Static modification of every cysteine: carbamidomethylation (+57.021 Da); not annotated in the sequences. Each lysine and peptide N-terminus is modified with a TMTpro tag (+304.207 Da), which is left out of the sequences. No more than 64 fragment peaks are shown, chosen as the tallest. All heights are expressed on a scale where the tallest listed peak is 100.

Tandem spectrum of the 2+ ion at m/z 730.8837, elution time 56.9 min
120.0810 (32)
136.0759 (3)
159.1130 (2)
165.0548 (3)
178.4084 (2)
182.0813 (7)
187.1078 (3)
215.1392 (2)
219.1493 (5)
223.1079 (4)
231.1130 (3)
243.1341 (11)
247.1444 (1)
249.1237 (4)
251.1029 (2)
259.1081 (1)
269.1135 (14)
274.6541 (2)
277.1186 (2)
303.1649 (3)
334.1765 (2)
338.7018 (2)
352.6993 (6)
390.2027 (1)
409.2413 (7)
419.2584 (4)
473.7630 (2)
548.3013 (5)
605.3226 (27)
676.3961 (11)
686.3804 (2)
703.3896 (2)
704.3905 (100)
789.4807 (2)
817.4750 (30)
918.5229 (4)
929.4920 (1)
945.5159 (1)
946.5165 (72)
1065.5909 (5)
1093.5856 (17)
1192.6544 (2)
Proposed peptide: NEGVIEFVSY
Match confidence: almost certain
Other candidates: -
Modified residues: only the fixed ones; Chemical formula: C61[13C]7H102N12[15N]2O21; Precursor error: +0.6 ppm; Share of listed intensity explained: 91%; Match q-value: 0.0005; Peptide ends: one end was not made by the enzyme
Assignments:
120.0810  Imm-F
136.0759  Imm-Y
159.1130  internal VS-CO
182.0813  y1
187.1078  internal VS
215.1392  internal IE-CO
219.1493  internal FV-CO
243.1341  internal IE
247.1444  internal FV
249.1237  internal EF-CO
251.1029  y2-H2O
259.1081  internal EF-H2O
269.1135  y2
277.1186  internal EF
334.1765  internal FVS
390.2027  internal IEF
419.2584  b1
548.3013  b2
605.3226  b3
676.3961  a4
686.3804  b4-H2O
704.3905  b4
789.4807  a5
817.4750  b5
918.5229  a6
929.4920  b6-NH3
946.5165  b6
1065.5909  a7
1093.5856  b7
1192.6544  b8

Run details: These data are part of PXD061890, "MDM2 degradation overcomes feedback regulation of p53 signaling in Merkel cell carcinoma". The analysed material came from Homo sapiens. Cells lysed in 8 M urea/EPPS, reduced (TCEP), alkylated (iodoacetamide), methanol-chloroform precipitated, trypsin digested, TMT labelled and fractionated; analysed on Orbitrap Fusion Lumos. The proteins underwent trypsin digestion. Mass spectrometer: Orbitrap Fusion Lumos. Fragmentation method: HCD.